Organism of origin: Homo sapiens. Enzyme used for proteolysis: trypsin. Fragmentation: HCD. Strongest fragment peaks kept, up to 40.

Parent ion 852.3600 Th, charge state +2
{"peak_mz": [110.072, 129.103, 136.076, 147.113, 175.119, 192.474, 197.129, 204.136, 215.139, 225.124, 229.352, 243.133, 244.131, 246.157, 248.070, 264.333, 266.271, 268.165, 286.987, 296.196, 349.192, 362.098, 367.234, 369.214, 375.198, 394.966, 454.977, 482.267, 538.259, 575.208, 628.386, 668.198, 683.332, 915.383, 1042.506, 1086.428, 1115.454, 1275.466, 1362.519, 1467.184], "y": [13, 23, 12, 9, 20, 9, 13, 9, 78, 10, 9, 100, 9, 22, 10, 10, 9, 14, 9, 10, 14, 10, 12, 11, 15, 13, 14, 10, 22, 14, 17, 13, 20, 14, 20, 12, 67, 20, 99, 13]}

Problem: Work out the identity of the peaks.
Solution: 243.13 = b2, 1362.52 = y11, 215.14 = a2, 1115.45 = y9, 538.26 = y4, 246.16 = y2, 1275.47 = y10, 175.12 = y1, 375.20 = y3, 136.08 = imm. Y, 248.07 = SC[Carbamidomethyl] internal, 225.12 = b2-H2O

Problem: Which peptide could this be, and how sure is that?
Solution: ELVSC[Carbamidomethyl]SNC[Carbamidomethyl]TDYQ[Deamidated]AR (prob. 0.90)

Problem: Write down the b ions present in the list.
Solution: b2.

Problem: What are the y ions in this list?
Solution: y1, y2, y3, y4, y9, y10 and y11.